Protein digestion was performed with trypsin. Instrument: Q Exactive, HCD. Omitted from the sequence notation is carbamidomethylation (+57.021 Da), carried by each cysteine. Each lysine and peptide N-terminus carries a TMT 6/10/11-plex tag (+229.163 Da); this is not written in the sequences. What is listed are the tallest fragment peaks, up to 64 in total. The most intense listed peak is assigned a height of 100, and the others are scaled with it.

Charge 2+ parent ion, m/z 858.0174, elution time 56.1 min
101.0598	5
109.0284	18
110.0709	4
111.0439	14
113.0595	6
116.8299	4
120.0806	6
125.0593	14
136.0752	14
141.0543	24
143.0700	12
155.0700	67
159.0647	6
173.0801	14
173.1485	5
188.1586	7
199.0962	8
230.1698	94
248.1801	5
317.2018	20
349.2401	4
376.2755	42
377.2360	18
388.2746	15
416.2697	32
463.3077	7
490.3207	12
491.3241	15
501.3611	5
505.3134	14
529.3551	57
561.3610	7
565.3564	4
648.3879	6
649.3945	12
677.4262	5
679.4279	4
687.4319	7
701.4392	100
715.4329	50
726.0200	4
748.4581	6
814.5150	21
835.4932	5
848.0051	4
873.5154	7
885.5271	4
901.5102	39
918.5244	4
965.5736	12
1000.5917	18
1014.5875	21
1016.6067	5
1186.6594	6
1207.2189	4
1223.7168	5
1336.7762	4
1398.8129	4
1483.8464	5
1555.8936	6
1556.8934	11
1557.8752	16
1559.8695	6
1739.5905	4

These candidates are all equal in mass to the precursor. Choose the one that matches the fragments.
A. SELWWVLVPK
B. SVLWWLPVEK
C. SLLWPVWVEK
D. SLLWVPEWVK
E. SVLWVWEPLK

B
The number of matched b and y ions is 3 for A, 13 for B, 4 for C, 3 for D and 9 for E.

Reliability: very high
What each peak is: 230.17 -> whole tag; 317.20 -> b1; 376.28 -> y1; 388.27 -> a2; 416.27 -> b2; 501.36 -> a3; 505.31 -> y2; 529.36 -> b3; 687.43 -> a4; 701.44 -> y4; 715.43 -> b4; 814.52 -> y5; 873.52 -> a5; 901.51 -> b5; 1000.59 -> y6; 1014.59 -> b6; 1186.66 -> y7; 1398.81 -> y9